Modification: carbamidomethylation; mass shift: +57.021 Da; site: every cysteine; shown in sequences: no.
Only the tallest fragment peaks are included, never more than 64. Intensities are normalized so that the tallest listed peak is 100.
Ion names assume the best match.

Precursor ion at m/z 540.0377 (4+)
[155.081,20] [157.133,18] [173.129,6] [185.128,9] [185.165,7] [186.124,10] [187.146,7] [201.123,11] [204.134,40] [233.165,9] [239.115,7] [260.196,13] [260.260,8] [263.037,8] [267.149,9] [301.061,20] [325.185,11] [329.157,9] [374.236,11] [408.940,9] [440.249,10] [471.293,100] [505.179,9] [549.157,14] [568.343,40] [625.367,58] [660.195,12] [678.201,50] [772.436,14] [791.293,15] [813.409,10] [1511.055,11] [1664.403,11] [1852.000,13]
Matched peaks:
y2 +GK: 204.134
y4 +GL: 374.236
y5 +P: 471.293
y6 +P: 568.343
y7 +G: 625.367
y8 +F: 772.436
y2-H2O: 186.124
int(GP): 155.081
int(SL-CO): 173.129
int(SL): 201.123
int(PGLG): 325.185
Match: KRQESLDHMLFFGPPGLGK
Confidence: 0.90
Molecular formula: C98H153N27O26S; Theoretical neutral mass: 2156.1201 Da; Precursor mass error: +0.7 ppm; Matched intensity: 53%; Backbone bonds with an ion: 6 of 18; Protein match: Holliday junction branch migration complex subunit RuvB (ruvB, O25699); Residues: 48-66; Species: Helicobacter pylori; Observed mass: 2156.122 Da

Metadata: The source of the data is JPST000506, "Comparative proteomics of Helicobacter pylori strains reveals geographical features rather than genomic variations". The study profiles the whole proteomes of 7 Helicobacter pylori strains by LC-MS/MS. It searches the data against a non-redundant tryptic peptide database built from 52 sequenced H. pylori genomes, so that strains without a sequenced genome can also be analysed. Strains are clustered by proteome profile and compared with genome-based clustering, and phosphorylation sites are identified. Recorded for this sample: organism: Helicobacter pylori. Peptides were produced with trypsin as the protease.